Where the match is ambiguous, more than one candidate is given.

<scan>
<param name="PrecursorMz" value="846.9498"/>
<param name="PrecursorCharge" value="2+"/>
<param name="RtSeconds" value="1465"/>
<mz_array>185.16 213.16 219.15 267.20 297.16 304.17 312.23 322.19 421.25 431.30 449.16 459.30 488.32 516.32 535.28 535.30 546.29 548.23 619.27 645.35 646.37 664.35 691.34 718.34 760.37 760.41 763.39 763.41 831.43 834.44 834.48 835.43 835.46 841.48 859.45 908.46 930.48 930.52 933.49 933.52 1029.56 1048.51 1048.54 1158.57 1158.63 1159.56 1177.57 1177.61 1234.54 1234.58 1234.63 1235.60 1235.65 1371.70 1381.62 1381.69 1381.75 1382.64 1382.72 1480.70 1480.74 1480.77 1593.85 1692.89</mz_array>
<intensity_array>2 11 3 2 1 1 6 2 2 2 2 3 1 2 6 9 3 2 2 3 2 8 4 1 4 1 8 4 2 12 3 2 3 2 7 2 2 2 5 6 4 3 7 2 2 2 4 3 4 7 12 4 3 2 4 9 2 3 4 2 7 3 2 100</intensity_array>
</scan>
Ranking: {"VLVFGEDVAVEGGVFR": "99%"}
PTMs: none; Monoisotopic mass: 1691.8883 Da; Cleavages seen: 13 of 15; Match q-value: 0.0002
Ion assignments: 322.19 = y2, 421.25 = y3, 535.30 = y5, 664.35 = y6, 763.41 = y7, 834.44 = y8, 933.52 = y9, 1048.54 = y10, 1177.57 = y11, 1234.63 = y12, 1381.69 = y13, 691.34 = y13^2, 1480.74 = y14, 1593.85 = y15, 213.16 = b2, 312.23 = b3, 459.30 = b4, 516.32 = b5, 645.35 = b6, 760.37 = b7, 859.45 = b8, 930.48 = b9, 1029.56 = b10, 1158.63 = b11, 1371.70 = b14, 1159.56 = y11-18, 841.48 = b8-18, 185.16 = a2, 431.30 = a4, 488.32 = a5, 1692.89 = prec, 304.17 = int(VFG)

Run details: Experimental condition: organism: Mycobacterium bovis BCG; medium: Sauton medium; extract: SDS-PAGE gel band, in-gel trypsin digest. Cleaved with trypsin. Spectra were acquired on TripleTOF 5600.